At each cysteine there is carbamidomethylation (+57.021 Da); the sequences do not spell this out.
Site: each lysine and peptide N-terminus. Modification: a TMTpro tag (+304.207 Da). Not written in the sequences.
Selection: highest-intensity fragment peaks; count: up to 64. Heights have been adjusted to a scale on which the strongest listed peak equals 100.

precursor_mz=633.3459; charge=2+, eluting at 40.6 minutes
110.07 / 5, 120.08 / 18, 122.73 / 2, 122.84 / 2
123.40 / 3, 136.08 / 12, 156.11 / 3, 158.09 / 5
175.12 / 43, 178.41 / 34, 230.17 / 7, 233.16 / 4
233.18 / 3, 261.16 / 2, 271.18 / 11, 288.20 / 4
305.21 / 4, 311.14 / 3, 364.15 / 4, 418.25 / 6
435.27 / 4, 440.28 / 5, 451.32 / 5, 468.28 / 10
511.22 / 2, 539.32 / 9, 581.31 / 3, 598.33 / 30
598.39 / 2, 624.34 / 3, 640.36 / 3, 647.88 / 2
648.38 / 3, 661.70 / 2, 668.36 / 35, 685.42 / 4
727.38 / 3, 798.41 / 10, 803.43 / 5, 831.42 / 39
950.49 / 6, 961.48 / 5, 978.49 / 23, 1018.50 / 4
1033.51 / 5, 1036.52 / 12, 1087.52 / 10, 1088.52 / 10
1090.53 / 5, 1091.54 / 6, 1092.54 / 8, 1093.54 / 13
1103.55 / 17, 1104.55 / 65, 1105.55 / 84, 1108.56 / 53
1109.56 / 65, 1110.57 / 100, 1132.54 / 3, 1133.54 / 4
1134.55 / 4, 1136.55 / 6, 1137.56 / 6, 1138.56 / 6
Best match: YAEYFLR (confidence 0.99)
Intensity explained: 34%; Cleavages seen: 6 of 6; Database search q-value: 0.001; Protein's organism: Homo sapiens
Annotation:
- 175.12: y1
- 288.20: y2
- 435.27: y3
- 598.33: y4
- 727.38: y5
- 798.41: y6
- 468.28: b1
- 539.32: b2
- 668.36: b3
- 831.42: b4
- 978.49: b5
- 158.09: y1-NH3
- 271.18: y2-NH3
- 418.25: y3-NH3
- 581.31: y4-NH3
- 440.28: a1
- 640.36: a3
- 803.43: a4
- 950.49: a5
- 624.34: precursor-H2O(2+)
- 364.15: internal AEY
- 511.22: internal AEYF
- 120.08: imm(F)
- 136.08: imm(Y)
- 305.21: intact tag

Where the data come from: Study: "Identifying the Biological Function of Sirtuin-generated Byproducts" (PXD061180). The sample comes from Homo sapiens. Recorded for this sample: strain: HCT116; material: cell lysate; extract: soluble fraction after 48-58 °C heat gradient; multiplexed treatments: water control, O-acetyl-ADP-ribose, ADP-ribose, nicotinamide, NAD, AMP (1 mM each). The protease used was trypsin. The spectra come from Orbitrap Fusion Lumos, and fragmentation was by HCD.